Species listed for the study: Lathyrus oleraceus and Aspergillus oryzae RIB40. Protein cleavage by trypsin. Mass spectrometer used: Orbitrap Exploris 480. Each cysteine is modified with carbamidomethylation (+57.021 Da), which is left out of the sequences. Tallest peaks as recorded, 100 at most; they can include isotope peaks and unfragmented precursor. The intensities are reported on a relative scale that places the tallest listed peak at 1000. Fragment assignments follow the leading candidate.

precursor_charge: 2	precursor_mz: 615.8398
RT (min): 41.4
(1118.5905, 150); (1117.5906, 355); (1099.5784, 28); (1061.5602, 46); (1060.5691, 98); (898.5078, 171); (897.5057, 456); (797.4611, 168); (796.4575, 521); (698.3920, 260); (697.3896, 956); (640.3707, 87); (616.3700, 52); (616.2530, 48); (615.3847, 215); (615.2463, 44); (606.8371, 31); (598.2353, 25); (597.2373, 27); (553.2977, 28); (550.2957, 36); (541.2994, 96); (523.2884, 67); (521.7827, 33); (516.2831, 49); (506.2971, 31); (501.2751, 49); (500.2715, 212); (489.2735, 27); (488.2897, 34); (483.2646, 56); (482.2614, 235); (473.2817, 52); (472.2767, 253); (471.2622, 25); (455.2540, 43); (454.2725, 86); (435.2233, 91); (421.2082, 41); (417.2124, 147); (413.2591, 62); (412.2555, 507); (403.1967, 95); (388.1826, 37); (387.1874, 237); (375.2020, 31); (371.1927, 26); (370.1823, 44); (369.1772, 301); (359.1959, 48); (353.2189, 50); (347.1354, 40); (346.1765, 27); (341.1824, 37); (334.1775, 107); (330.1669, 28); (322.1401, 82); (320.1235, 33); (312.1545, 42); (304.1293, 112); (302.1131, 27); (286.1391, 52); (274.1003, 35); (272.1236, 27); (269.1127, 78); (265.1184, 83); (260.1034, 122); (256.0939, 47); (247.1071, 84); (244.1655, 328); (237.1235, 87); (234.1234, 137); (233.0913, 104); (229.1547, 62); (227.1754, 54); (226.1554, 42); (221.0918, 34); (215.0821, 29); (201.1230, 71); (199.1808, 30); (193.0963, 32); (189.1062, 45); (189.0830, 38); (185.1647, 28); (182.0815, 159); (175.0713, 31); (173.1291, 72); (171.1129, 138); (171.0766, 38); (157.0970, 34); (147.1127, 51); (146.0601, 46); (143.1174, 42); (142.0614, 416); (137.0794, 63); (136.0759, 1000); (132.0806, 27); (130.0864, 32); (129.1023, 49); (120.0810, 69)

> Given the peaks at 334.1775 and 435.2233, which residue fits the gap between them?
For a gap of 101.0458, the match is threonine (T), with residue mass 101.0477.

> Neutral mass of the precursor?
First m/z − 1.00728, then × 2: 1229.665 Da.

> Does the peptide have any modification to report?
No reportable modification.

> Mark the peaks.
y1 147.11; y2 244.17; y4 412.26; y5 541.30; y6 640.37; y7 697.39; y8 796.46; y9 897.51; y10 1060.57; y11 1117.59; b2 171.11; b3 334.18; b4 435.22; y1-18 129.10; y1-17 130.09; y2-18 226.16; y5-18 523.29; y10-18(2+) 521.78; y11-18 1099.58; y11-18(2+) 550.30; b4-18 417.21; b5-18 516.28; a2 143.12; parent-18(2+) 606.84; int(VG) 157.10; int(TV-28) 173.13; int(GY-28) 193.10; int(TV) 201.12; int(GY) 221.09; int(YT-28) 237.12; int(YT-18) 247.11; int(YT) 265.12; int(GVE) 286.14; int(GYT-18) 304.13; int(GYT) 322.14; int(GYTV) 421.21; Y immonium 136.08; Y immonium+i 137.08; y4+i 413.26; y7+i 698.39; y8+i 797.46; y9+i 898.51; y11+i 1118.59

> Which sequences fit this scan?
IGYTVGVEPAPK
Confidence: confident

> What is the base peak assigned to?
The annotation at m/z 136.0759 is Y immonium, which stands for the immonium ion of tyrosine.